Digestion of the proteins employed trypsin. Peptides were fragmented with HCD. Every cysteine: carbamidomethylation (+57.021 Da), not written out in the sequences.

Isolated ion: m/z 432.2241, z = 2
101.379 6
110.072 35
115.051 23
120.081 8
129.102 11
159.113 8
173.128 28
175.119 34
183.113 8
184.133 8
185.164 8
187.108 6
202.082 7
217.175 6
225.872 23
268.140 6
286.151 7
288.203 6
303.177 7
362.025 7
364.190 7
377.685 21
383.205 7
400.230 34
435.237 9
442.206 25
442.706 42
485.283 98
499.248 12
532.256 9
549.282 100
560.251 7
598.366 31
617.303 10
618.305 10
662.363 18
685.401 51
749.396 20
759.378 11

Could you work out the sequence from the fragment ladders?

The precursor at m/z 432.2241, charge 2+, has a neutral mass of 862.434 Da.

Reading from the C-terminal end, the y series starts at water plus a proton (19.018):
y1 175.119: +156.101 = R
y2 288.203: +113.084 = L/I
y4 549.282: +261.079 = a gap, perhaps C(+57.02) + T, or M(+15.99) + N
y5 662.363: +113.081 = L/I
y6 749.396: +87.033 = S
Whole peptide (MH+) minus the last y ion: 114.04 = N

What the steps support is NSL[261.079]LR; they leave the rest open. Read L as L or I.

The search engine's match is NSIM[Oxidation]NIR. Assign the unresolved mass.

M[Oxidation]N weighs 261.078, for the gap of 261.079.
Peptide mass: 862.433 Da (calculated).

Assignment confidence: firm, 98%
Annotated peaks:
175.12: y1
288.20: y2
549.28: y4
662.36: y5
749.40: y6
202.08: b2
485.28: y4-CH4SO
532.26: y4-NH3
598.37: y5-CH4SO
685.40: y6-CH4SO